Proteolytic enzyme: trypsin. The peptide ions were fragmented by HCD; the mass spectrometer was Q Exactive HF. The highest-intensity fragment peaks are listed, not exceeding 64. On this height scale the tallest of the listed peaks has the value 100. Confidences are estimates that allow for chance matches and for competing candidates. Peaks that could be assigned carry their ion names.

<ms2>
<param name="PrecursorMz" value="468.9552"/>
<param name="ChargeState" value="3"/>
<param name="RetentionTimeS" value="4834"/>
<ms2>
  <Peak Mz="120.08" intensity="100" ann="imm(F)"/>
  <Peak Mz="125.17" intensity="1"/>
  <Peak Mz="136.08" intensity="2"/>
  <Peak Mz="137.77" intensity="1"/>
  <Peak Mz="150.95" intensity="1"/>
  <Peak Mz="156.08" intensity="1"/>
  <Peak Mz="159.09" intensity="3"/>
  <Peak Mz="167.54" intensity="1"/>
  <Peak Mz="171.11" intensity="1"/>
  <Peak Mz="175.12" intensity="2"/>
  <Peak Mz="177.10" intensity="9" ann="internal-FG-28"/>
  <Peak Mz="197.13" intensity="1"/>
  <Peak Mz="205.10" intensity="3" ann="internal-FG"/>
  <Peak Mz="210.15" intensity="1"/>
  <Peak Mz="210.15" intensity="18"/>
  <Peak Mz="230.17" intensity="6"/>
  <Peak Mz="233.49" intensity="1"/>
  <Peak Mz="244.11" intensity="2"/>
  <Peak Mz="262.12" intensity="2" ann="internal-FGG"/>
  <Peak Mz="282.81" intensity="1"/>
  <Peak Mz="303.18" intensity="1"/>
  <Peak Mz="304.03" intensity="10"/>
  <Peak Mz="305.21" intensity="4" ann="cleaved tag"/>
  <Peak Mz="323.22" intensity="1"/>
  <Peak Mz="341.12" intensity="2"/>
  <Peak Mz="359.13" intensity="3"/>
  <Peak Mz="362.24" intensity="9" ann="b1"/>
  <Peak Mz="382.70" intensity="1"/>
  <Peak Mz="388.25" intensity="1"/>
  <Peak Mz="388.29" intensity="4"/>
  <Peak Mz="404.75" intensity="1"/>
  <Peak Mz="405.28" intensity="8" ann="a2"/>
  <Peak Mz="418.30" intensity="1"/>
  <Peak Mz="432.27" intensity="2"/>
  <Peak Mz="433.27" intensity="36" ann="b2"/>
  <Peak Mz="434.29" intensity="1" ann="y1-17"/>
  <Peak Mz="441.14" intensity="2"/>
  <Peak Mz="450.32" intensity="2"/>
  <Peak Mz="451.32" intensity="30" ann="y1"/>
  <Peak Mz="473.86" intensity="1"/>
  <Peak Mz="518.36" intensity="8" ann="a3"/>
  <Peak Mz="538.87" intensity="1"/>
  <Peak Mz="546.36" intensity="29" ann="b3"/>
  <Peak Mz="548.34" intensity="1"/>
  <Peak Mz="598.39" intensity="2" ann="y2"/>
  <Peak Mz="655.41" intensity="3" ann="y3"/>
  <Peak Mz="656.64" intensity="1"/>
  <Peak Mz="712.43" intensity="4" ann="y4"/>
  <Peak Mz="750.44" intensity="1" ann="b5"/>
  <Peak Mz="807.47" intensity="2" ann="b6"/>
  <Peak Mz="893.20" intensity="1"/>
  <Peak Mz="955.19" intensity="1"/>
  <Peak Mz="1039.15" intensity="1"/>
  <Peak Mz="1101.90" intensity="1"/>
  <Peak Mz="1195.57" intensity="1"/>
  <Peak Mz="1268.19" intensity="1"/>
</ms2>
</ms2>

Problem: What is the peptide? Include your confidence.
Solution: [TMTpro]-GAIFGGFK[TMTpro]
Posterior probability: 0.99